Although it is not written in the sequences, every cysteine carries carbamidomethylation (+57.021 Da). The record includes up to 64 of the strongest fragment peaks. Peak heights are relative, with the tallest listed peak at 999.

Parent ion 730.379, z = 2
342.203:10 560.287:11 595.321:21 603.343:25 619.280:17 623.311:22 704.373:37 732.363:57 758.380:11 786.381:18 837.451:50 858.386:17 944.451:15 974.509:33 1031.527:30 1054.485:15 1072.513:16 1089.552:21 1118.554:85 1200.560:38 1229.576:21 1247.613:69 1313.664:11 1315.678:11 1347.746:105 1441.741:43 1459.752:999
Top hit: LVESGHYASQQIK
Conf.: near certain
Modified residues: none | Formula: C64H102N18O21 | Monoisotopic mass: 1458.7467 Da | Intensity explained: 82% | Bond coverage: 11 of 12 | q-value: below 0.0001 | Order not shown by the fragments: L1-V2
Peak labels: 603.34: y5, 837.45: y7, 974.51: y8, 1031.53: y9, 1118.55: y10, 1247.61: y11, 342.20: b3, 623.31: b6, 786.38: b7, 944.45: b9, 1072.51: b10, 1200.56: b11, 1313.66: b12, 1229.58: y11-H2O, 1054.49: b10-H2O, 595.32: a6, 1459.75: p

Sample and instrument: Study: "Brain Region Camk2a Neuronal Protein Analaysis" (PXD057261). The sample originates from Mus musculus. Brain tissue sonicated in urea/SDS lysis buffer, lipid and nucleic acid removal, pre-clearing, enrichment of azide-labelled proteins on DBCO agarose beads, digestion, desalting; nanoElute C18 25 cm, 32 min gradient, timsTOF Pro DDA-PASEF. Recorded for this sample: extract: BONCAT-labelled protein enrichment (DBCO beads). Digestion: trypsin. The data come from timsTOF Pro.